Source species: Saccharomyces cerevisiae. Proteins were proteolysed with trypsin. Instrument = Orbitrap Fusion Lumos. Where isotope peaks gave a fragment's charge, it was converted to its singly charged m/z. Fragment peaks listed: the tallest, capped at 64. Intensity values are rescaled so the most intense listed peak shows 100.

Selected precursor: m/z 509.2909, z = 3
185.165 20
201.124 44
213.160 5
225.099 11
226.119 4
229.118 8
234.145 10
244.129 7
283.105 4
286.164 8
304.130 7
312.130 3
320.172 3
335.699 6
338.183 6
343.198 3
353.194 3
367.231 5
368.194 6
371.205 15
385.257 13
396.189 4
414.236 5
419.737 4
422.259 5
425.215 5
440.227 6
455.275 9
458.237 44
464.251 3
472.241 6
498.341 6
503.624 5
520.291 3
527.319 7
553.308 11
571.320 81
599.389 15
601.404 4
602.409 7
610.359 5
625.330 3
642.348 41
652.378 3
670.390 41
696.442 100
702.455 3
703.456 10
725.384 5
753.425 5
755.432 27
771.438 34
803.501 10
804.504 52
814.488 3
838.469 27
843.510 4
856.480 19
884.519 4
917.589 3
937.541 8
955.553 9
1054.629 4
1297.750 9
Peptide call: DLDKVALTVLSHSK
Conf.: 99%
Alternatives: -
Monoisotopic mass: 1524.8512 Da
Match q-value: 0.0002
Precursor neutral mass: 1524.851 Da
Identified fragments:
mz,ion
185.165,internal VL-CO
201.124,a2
213.160,internal VL
225.099,internal SH
229.118,b2
234.145,y2
244.129,internal DK
286.164,y5(2+)
312.130,internal SHS
320.172,internal LSH-H2O
335.699,y6(2+)
338.183,internal LSH
343.198,internal DKV
353.194,y3-H2O
371.205,y3
414.236,internal DKVA
419.737,b8-H2O(2+)
425.215,internal LSHS
440.227,y4-H2O
458.237,y4
472.241,b4
571.320,y5
642.348,b6
652.378,y6-H2O
670.390,y6
753.425,y7-H2O
755.432,b7
771.438,y7
838.469,b8-H2O
856.480,b8
884.519,y8
937.541,b9-H2O
955.553,b9
1054.629,y10
1297.750,y12